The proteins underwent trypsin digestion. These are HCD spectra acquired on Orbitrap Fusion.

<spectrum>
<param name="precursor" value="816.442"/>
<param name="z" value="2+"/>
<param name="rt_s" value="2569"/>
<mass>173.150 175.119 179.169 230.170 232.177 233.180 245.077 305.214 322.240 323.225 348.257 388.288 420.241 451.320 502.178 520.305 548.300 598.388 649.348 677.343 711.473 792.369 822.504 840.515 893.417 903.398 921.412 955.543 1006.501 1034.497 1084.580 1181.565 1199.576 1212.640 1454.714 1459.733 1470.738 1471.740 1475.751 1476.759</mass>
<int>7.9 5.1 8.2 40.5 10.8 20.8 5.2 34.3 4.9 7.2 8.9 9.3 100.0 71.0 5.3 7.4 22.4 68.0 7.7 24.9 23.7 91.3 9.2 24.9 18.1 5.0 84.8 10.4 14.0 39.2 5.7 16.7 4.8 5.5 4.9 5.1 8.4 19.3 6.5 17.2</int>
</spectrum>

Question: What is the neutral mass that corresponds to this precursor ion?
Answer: 1630.869 Da; that is (m/z − 1.00728) times 2.

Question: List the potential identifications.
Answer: [TMTpro]-DQEDEIFK[TMTpro]
Est. probability: 0.99

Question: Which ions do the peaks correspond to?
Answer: ED internal at 245.077 | whole tag at 305.214 | b1 at 420.241 | y1 at 451.320 | QEDE internal at 502.178 | a2 at 520.305 | b2 at 548.300 | y2 at 598.388 | a3 at 649.348 | b3 at 677.343 | y3 at 711.473 | b4 at 792.369 | y4-H2O at 822.504 | y4 at 840.515 | a5 at 893.417 | b5-H2O at 903.398 | b5 at 921.412 | y5 at 955.543 | a6 at 1006.501 | b6 at 1034.497 | y6 at 1084.580 | b7 at 1181.565 | y7 at 1212.640

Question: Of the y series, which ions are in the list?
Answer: y1, y2, y3, y4, y5, y6 and y7.

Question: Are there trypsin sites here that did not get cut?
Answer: There are none.